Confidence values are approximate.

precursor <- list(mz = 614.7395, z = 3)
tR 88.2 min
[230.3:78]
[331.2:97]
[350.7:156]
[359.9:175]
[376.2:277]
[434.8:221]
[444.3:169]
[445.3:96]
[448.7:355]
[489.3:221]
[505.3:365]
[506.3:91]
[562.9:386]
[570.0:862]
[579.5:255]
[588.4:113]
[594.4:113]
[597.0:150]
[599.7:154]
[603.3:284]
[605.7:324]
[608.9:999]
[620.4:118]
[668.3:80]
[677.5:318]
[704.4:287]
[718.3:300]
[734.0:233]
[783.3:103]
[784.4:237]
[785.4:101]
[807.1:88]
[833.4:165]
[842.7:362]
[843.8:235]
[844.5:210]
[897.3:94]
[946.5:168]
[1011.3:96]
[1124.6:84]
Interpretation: (tmt)-K(tmt)LPVLETNLK(tmt) [0.99]
Monoisotopic mass: 1841.1959 Da
Mass error: +0.4 ppm
Matched intensity: 58%
Backbone bonds with an ion: 7 of 9
Protein match: Unconventional myosin-XVI (Myo16, Q5DU14)
Protein positions: 1533-1542
Protein's organism: Mus musculus
Annotation:
376.2	y1+
489.3	y2+
603.3	y3+
704.4	y4+
833.4	y5+
946.5	y6+
350.7	b2++
448.7	b4++
505.3	b5++
570.0	b6++
620.4	b7++
677.5	b8++
734.0	b9++
1124.6	y8-H2O+
562.9	y8-H2O++
668.3	b8-H2O++
608.9	precursor-H2O+++

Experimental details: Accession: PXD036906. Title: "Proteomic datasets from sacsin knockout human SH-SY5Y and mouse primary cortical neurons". Sampled organism(s): Mus musculus. The sample was digested using trypsin. Fragmented using CID. Low-resolution MS/MS; allow 0.5 m/z on fragment masses.